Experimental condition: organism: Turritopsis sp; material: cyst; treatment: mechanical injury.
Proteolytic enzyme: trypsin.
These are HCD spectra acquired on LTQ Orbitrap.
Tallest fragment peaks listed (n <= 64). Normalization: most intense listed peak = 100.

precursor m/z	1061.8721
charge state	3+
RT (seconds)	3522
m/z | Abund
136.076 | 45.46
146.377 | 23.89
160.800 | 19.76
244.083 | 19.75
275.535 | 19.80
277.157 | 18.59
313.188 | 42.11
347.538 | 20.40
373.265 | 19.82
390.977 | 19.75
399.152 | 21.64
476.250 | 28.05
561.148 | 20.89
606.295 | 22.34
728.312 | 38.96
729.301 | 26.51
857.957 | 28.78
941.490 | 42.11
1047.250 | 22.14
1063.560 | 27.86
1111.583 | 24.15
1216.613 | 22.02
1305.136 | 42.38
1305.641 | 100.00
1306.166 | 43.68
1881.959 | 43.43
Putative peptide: QAIYVPADDLTDPAPATTFAHLDANTVLSR (0.60)
Observed mass: 3182.594 Da
Fragment annotation:
| m/z | ion |
|---|---|
| 136.076 | immonium Y |
| 313.188 | b3 |
| 399.152 | internal PADD |
| 476.250 | b4 |
| 941.490 | y18++ |
| 1305.136 | b25++ |
| 1305.641 | b25++ M+1 |
| 1881.959 | y18 |